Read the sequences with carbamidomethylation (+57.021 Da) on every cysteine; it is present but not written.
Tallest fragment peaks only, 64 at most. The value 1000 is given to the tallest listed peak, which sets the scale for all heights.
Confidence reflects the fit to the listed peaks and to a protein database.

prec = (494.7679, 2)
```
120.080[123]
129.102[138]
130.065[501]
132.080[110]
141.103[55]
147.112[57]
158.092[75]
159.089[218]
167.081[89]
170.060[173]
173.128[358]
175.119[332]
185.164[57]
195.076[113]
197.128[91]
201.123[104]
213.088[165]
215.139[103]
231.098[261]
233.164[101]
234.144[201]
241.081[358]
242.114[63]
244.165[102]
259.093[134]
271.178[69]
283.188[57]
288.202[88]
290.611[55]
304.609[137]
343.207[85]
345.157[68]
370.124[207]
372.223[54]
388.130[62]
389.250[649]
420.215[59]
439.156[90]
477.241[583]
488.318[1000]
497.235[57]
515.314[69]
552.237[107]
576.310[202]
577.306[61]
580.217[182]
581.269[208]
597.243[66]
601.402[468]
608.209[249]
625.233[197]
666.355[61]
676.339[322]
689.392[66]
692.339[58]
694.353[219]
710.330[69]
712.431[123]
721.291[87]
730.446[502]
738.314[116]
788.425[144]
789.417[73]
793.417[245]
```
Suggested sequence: EEEIVTLR [0.99]
Mods: none; Formula: C42H73N11O16; Error: -2.5 ppm; Share of listed intensity explained: 39%; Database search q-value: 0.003; Protein: Tumor protein D54 (TPD52L2, O43399); Position in protein: 57-64; Measured neutral mass: 987.521 Da; Termini: one end was not made by the enzyme; Order taken from the database: none
Ions assigned: 175.119 y1 | 288.202 y2 | 389.250 y3 | 488.318 y4 | 601.402 y5 | 730.446 y6 | 259.093 b2 | 388.130 b3 | 158.092 y1-17 | 271.178 y2-17 | 372.223 y3-17 | 712.431 y6-18 | 241.081 b2-18 | 370.124 b3-18 | 231.098 a2

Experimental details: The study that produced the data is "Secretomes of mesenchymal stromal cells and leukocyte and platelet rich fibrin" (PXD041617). The sample under study is from Homo sapiens. The digesting enzyme was trypsin. Instrument: LTQ Orbitrap Elite, HCD.